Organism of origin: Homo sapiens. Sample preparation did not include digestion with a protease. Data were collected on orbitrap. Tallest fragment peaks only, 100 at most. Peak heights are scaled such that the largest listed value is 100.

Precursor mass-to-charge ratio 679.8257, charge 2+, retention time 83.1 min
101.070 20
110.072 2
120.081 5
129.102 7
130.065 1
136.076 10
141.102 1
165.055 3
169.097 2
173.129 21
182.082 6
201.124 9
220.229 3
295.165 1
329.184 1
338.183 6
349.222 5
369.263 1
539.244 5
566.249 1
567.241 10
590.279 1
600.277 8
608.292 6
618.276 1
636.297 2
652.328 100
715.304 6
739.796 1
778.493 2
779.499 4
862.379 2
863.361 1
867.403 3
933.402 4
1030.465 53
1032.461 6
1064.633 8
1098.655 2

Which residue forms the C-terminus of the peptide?
The residue is tyrosine (Y).

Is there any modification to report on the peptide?
The answer is no.

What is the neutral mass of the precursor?
M = (m/z − 1.00728) × 2 = 1357.637 Da.

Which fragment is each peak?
{"y1": 182.082, "y2": 338.183, "y4": 600.277, "y5": 715.304, "y6": 862.379, "y7": 933.402, "y8": 1030.465, "y10++": 636.297, "b2": 201.124, "b3": 329.184, "a2": 173.129, "internal PA-CO": 141.102, "internal PA": 169.097, "immonium Q": 101.070, "immonium F": 120.081, "immonium Y": 136.076}

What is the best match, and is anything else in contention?
1. SLQPAFDFDRY (99%)

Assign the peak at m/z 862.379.
For m/z 862.379, the assignment is y6: the last 6 residues (FDFDRY), charge 1+.

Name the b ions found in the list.
b2 and b3.

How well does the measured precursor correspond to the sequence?
The error is +4.8 ppm relative to the theoretical m/z of 679.8224.

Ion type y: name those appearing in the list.
y1, y2, y4, y5, y6, y7, y8 and y10.